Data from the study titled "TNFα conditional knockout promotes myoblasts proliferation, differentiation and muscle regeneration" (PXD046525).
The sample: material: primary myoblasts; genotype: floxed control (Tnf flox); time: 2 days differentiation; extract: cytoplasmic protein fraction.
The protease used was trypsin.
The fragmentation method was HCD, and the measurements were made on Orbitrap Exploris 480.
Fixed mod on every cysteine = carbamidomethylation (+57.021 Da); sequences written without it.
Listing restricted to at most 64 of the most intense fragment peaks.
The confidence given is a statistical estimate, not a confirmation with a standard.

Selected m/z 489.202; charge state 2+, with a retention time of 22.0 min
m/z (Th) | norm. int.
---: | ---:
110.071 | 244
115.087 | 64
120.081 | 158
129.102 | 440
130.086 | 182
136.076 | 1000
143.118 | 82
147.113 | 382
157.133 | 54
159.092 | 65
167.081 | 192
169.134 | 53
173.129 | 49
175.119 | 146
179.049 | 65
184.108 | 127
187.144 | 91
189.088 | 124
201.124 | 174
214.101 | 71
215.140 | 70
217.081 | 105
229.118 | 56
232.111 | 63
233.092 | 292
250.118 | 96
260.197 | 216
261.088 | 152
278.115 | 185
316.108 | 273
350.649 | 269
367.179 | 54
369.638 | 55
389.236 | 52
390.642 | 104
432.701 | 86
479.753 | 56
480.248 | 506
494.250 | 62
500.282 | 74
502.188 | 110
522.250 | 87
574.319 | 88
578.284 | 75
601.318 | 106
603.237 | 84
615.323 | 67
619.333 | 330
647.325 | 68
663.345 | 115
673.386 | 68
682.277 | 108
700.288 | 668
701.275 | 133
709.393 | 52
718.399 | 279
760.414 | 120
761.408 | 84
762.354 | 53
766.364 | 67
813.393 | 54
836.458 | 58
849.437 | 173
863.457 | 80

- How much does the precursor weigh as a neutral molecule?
  Applying (m/z − 1.00728) × 2 yields 976.389 Da.

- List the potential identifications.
  YNPTWHC
Match probability: 98%

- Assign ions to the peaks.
  110.071 is imm. H; 136.076 is imm. Y; 159.092 is imm. W; 179.049 is y1; 250.118 is a2; 261.088 is b2-17; 278.115 is b2; 316.108 is y2; 350.649 is y5(2+); 502.188 is y3; 522.250 is int. PTWH; 603.237 is y4; 682.277 is y5-18; 700.288 is y5

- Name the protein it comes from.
  Dynein light chain 1, cytoplasmic (Dynll1, P63168), residues 50 to 56 (shared; other genes: 2).